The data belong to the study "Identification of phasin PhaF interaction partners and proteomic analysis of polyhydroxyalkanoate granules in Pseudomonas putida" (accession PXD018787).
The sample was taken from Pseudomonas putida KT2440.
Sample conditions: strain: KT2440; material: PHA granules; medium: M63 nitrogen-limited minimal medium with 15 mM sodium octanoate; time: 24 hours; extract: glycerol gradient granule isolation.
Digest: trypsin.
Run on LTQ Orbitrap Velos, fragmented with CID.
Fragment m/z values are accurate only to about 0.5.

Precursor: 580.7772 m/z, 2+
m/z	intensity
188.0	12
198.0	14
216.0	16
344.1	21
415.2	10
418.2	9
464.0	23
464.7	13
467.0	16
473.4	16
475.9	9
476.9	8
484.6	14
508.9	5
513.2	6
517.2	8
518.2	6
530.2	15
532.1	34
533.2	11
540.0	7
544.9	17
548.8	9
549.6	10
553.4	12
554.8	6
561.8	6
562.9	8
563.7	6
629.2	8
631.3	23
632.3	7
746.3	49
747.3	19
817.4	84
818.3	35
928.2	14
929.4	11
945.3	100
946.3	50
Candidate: [+57.0215]-SAQADVNAAEK
Confidence in the match: leaning
Neutral mass: 1159.540 Da
Explained peaks: 945.3 is y9 | 817.4 is y8 | 946.3 is y9 M+1 | 746.3 is y7 | 818.3 is y8 M+1 | 532.1 is y5 | 631.3 is y6 | 344.1 is b3 | 747.3 is y7 M+1 | 216.0 is b2 | 473.4 is y9^2 | 530.2 is b5 | 198.0 is b2-18 | 188.0 is a2 | 533.2 is y5 M+1 | 415.2 is b4 | 418.2 is y4 | 629.2 is b6 | 632.3 is y6 M+1 | 513.2 is b5-17 | 508.9 is y10^2